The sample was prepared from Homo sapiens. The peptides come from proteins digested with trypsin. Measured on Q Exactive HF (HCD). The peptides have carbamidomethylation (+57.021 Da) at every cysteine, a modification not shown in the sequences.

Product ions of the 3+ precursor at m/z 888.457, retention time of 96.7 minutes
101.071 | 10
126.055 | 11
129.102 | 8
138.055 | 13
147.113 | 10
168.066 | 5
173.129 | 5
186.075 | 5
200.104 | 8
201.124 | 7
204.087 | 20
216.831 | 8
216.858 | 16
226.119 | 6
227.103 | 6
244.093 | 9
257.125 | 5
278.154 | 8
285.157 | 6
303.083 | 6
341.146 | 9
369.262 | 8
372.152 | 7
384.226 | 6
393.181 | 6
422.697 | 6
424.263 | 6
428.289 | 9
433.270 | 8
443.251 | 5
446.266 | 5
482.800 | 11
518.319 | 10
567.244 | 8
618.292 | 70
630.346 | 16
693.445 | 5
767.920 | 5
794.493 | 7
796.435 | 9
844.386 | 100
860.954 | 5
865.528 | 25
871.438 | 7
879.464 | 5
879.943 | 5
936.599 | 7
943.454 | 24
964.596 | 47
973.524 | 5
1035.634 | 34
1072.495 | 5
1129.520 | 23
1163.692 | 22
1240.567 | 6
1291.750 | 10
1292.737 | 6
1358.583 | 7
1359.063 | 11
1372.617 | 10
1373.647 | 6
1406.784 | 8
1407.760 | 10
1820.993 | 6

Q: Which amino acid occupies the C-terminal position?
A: Lysine, i.e. K.

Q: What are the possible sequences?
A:
- VLRPQVTAVAQQN[Deamidated]QGEVPEPQDMK	fairly confident, 90%
- VLRPQVTAVAQQ[Deamidated]NQGEVPEPQDMK	doubtful, 5%
The peaks do not settle the modification site.

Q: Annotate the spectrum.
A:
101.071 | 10 imm Q
126.055 | 11 unassigned
129.102 | 8 y1-H2O+
138.055 | 13 unassigned
147.113 | 10 y1+
168.066 | 5 unassigned
173.129 | 5 internal VT-CO
186.075 | 5 unassigned
200.104 | 8 internal AQ
201.124 | 7 internal VT
204.087 | 20 unassigned
216.831 | 8 unassigned
216.858 | 16 unassigned
226.119 | 6 internal PQ
227.103 | 6 internal PE
244.093 | 9 internal QN[Deamidated]
257.125 | 5 internal QQ
278.154 | 8 y2+
285.157 | 6 unassigned
303.083 | 6 unassigned
341.146 | 9 internal PQD
369.262 | 8 b3+
372.152 | 7 internal QQN[Deamidated]
384.226 | 6 unassigned
393.181 | 6 y3+
422.697 | 6 y7++
424.263 | 6 b8-H2O++
428.289 | 9 unassigned
433.270 | 8 b8++
443.251 | 5 unassigned
446.266 | 5 unassigned
482.800 | 11 b9++
518.319 | 10 b10++
567.244 | 8 internal PEPQD
618.292 | 70 y5+
630.346 | 16 unassigned
693.445 | 5 b6+
767.920 | 5 b14++
794.493 | 7 b7+
796.435 | 9 b15++
844.386 | 100 y7+
860.954 | 5 b16++
865.528 | 25 b8+
871.438 | 7 unassigned
879.464 | 5 unassigned
879.943 | 5 unassigned
936.599 | 7 a9+
943.454 | 24 y8+
964.596 | 47 b9+
973.524 | 5 unassigned
1035.634 | 34 b10+
1072.495 | 5 y9+
1129.520 | 23 y10+
1163.692 | 22 b11+
1240.567 | 6 y11-NH3+
1291.750 | 10 b12+
1292.737 | 6 unassigned
1358.583 | 7 unassigned
1359.063 | 11 unassigned
1372.617 | 10 y12+
1373.647 | 6 unassigned
1406.784 | 8 b13+
1407.760 | 10 unassigned
1820.993 | 6 unassigned

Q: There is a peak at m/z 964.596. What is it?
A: The m/z 964.596 peak is b9+, meaning the first 9 residues (VLRPQVTAV), charge 1+.